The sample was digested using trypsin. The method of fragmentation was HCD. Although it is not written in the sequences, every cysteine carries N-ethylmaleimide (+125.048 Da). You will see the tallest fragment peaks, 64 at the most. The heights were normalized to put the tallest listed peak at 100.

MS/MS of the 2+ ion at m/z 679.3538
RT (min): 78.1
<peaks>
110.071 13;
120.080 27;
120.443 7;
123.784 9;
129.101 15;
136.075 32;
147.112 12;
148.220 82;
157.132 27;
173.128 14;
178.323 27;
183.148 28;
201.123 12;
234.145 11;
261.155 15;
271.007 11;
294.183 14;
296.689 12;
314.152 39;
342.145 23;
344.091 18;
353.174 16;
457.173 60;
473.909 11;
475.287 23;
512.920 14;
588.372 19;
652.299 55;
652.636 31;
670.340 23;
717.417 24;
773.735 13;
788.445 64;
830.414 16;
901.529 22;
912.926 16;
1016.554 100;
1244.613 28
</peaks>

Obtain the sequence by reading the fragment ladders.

The precursor's neutral mass is 1356.693 Da, given m/z 679.3538 and charge 2+.

y ladder as read from the C-terminus, with water plus a proton (19.018) as the base:
y1 147.112: +128.094 = K
y2 261.155: +114.043 = N
y4 475.287: +214.132 = possibly L/I + T
y5 588.372: +113.085 = L/I
y6 717.417: +129.045 = E
y7 788.445: +71.028 = A
y8 901.529: +113.084 = L/I
y9 1016.554: +115.025 = D
y10 1244.613: +228.059 = C(+125.05)
From the last y ion to the intact peptide (MH+): 113.09 = L/I

b series, read from the N-terminus, starting from a proton (1.007):
b2 342.145: +341.138 = possibly C(+125.05) + L/I
b3 457.173: +115.028 = D

Together the steps give LCDLAEL(214.132 Da)NK, with each open stretch written as its mass. L is written for L/I.

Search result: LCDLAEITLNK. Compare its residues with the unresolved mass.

214.132 Da is TL, whose residues add up to 214.132.
Whole peptide: calculated 1356.696 Da, measured 1356.693.

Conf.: 99%
Ion assignments: 129.101 -> y1-H2O, 147.112 -> y1, 261.155 -> y2, 314.152 -> a2, 342.145 -> b2, 344.091 -> internal CD, 457.173 -> b3, 475.287 -> y4, 588.372 -> y5, 670.340 -> p-H2O^2, 717.417 -> y6, 788.445 -> y7, 901.529 -> y8, 1016.554 -> y9, 1244.613 -> y10